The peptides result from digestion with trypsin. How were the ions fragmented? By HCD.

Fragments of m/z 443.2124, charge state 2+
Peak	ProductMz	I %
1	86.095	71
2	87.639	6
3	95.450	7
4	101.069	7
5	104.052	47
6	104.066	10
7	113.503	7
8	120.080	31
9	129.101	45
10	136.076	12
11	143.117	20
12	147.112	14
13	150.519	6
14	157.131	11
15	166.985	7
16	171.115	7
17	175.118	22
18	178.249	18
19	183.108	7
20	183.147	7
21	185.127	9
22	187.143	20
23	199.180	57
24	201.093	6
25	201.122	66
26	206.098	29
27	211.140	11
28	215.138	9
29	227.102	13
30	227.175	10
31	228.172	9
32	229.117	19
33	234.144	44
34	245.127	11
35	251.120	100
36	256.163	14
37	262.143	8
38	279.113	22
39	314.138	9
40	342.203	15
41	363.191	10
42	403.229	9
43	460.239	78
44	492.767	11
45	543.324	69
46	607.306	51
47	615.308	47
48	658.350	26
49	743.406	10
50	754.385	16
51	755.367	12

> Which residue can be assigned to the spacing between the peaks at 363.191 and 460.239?
The distance between the peaks is 97.048, which fits the residue mass of proline (P), 97.053.

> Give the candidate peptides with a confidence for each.
MFFPESK, 0.99

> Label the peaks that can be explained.
a2 at 251.120, y4 at 460.239, y5 at 607.306, imm. M at 104.052, y1-H2O at 129.101, y2 at 234.144, imm. F at 120.080, b2 at 279.113, y6 at 754.385, y1 at 147.112, y3 at 363.191